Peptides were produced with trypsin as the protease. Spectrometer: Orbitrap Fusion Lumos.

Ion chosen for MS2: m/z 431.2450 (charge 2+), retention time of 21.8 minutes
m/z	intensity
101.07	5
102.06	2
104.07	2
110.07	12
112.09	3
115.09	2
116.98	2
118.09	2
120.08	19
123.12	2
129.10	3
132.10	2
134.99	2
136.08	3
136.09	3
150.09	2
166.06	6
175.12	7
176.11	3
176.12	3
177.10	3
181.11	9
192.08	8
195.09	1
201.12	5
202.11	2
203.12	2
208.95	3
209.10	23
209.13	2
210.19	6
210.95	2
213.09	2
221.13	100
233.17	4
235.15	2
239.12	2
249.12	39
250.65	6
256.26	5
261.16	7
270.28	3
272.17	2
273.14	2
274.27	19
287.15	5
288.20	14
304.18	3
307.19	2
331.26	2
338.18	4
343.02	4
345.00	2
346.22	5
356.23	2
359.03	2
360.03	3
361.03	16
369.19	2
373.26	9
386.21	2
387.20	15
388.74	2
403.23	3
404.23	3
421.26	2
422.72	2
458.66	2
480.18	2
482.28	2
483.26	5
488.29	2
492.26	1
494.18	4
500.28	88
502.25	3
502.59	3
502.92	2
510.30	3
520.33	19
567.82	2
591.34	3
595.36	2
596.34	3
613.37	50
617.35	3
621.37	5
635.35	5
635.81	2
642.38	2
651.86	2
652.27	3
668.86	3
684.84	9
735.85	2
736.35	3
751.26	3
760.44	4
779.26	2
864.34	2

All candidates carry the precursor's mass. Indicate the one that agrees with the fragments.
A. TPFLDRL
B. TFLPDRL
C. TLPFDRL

B, which is TFLPDRL.

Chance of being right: 99%
Peak assignments: 132.10 -> y1 | 288.20 -> y2 | 403.23 -> y3 | 500.28 -> y4 | 250.65 -> y4^2 | 613.37 -> y5 | 307.19 -> y5^2 | 760.44 -> y6 | 249.12 -> b2 | 386.21 -> y3-NH3 | 482.28 -> y4-H2O | 483.26 -> y4-NH3 | 595.36 -> y5-H2O | 596.34 -> y5-NH3 | 221.13 -> a2 | 213.09 -> internal PD | 233.17 -> internal FL-CO | 261.16 -> internal FL | 369.19 -> internal PDR | 112.09 -> R-NH3 immonium | 120.08 -> F immonium